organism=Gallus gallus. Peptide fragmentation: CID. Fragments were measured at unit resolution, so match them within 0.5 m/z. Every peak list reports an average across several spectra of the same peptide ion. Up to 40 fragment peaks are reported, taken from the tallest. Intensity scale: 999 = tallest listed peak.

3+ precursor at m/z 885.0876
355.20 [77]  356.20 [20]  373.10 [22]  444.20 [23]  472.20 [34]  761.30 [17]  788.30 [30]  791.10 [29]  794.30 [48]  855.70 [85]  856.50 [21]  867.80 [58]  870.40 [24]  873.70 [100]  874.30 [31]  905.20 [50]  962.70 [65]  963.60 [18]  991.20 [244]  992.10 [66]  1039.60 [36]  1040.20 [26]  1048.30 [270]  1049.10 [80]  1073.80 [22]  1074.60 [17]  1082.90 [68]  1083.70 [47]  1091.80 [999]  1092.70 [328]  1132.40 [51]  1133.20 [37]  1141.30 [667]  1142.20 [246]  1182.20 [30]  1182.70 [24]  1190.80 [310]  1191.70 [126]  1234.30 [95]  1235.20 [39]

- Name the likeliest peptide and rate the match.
  WSVVSNGDVEC(cam)TVVDETKDC(cam)IIK [confident, 99%]

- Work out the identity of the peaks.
  - y13++, 791.10
- y14++, 855.70
- y15++, 905.20
- y16++, 962.70
- y17++, 991.20
- y18++, 1048.30
- y19++, 1091.80
- y21++, 1190.80
- y21+++, 794.30
- y22++, 1234.30
- b4+, 472.20
- y20++ or b20++, 1141.30